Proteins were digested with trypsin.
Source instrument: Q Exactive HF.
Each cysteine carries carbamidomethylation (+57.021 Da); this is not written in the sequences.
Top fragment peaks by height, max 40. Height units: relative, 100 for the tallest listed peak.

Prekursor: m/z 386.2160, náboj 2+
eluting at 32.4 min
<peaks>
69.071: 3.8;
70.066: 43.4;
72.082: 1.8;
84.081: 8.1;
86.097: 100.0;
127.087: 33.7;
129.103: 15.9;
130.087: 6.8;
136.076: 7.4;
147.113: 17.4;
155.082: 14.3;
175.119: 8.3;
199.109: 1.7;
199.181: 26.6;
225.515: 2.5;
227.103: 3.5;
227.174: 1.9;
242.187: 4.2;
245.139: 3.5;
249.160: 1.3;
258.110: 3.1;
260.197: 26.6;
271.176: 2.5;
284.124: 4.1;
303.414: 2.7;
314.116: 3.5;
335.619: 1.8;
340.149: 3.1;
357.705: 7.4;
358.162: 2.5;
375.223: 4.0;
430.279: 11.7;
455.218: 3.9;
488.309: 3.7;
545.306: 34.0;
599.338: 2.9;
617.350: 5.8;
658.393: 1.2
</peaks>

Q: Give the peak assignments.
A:
| m/z | ion |
|---|---|
| 86.10 | imm L/I |
| 70.07 | imm P |
| 127.09 | a2 |
| 260.20 | y2 |
| 147.11 | y1 |
| 129.10 | y1-18 |
| 155.08 | b2 |
| 84.08 | imm K-17 |
| 357.71 | y6^2 |
| 130.09 | y1-17 |
| 617.35 | y5 |
| 242.19 | y2-18 |
| 284.12 | b3 |
| 375.22 | y3 |
| 488.31 | y4 |
| 227.10 | int(PE) |
| 340.15 | int(ELD-18) |
| 599.34 | y5-18 |
| 358.16 | int(ELD) |
| 199.11 | int(PE-28) |

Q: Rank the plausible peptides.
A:
#1 GPELDLK 0.99